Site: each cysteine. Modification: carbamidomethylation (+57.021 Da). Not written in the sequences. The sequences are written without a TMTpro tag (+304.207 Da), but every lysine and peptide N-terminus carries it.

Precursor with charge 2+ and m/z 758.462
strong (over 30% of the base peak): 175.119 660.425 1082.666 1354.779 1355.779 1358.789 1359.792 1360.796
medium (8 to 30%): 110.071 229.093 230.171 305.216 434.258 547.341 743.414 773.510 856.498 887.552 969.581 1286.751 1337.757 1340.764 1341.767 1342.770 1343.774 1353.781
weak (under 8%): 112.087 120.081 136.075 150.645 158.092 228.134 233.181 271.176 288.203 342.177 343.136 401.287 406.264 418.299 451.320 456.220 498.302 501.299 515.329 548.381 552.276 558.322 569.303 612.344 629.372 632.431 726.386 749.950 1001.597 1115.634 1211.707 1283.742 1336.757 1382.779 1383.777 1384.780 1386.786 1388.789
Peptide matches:
- ELLLNNNLLR | 99%
Formula: C61[13C]7H119N17[15N]2O19 | Explained intensity: 35% | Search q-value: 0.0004 | Protein match: CCR4-NOT transcription complex subunit 6-like (CNOT6L, Q96LI5) | Residues: 106-115
Peak annotations:
112.087 → Imm-R-NH3
158.092 → y(1)-NH3
175.119 → y(1)
271.176 → y(2)-NH3
288.203 → y(2)
305.216 → intact tag
342.177 → internal LNN
343.136 → internal NNN
401.287 → y(3)
406.264 → a(1)
434.258 → b(1)
456.220 → internal LNNN
498.302 → y(4)-NH3
515.329 → y(4)
547.341 → b(2)
612.344 → y(5)-NH3
629.372 → y(5)
632.431 → a(3)
660.425 → b(3)
726.386 → y(6)-NH3
743.414 → y(6)
749.950 → precursor-NH3^2+
773.510 → b(4)
856.498 → y(7)
887.552 → b(5)
969.581 → y(8)
1001.597 → b(6)
1082.666 → y(9)
1115.634 → b(7)

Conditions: Sample species: Homo sapiens. Experimental condition: material: cells. Peptides were produced with trypsin as the protease. Frag. method: HCD.